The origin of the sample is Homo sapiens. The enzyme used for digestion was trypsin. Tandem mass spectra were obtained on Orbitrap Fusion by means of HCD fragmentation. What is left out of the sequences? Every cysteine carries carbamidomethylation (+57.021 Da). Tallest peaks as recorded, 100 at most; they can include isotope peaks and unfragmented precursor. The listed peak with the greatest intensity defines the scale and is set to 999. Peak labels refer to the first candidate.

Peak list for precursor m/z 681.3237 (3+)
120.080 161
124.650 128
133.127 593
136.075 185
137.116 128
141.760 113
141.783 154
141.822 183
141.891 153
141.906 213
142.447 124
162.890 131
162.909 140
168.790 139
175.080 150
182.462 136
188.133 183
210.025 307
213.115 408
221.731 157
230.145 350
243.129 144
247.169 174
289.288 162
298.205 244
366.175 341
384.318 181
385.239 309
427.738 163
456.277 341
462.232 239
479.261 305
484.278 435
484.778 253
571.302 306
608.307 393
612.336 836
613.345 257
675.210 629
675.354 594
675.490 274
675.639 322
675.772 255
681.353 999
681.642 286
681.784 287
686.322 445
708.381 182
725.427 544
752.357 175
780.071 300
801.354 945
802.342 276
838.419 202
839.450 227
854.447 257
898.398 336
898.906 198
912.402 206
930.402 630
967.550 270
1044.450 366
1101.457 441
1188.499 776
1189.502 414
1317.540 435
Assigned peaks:
298.205  y2 +FK[+4.0251]
385.239  y3 +S
456.277  y4 +A
571.302  y5 +D
686.322  y6 +D
801.354  y7 +D
930.402  y8 +E
1044.450  y9 +N
1101.457  y10 +G
1188.499  y11 +S
1317.540  y12 +E
898.398  y17++
247.169  b2 +NK[+4.0251]
612.336  b6
725.427  b7 +I
427.738  b8++ +E
133.127  y1-H2O
912.402  y8-H2O
230.145  b2-NH3
675.639  prec-NH3+++
366.175  int(PGPN)
479.261  int(PGPNI)
608.307  int(PGPNIE)
120.080  imm(F)
613.345  b6 iso1
898.906  y17++ iso1
1189.502  y11 iso1
Top hit: NK[+4.0251]PGPNIESGNEDDDASFK[+4.0251], probability 0.99
Formula: C84H120[2H]8N24O35
Calculated mass: 2040.9476 Da
Cleavages seen: 13 of 18
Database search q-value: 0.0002
From protein: Eukaryotic translation initiation factor 5B (EIF5B, O60841)
Position in protein: 206-224
Species: Homo sapiens
Observed mass: 2040.949 Da
Order not shown by the fragments: N1-K2, P3-N6, F18-K19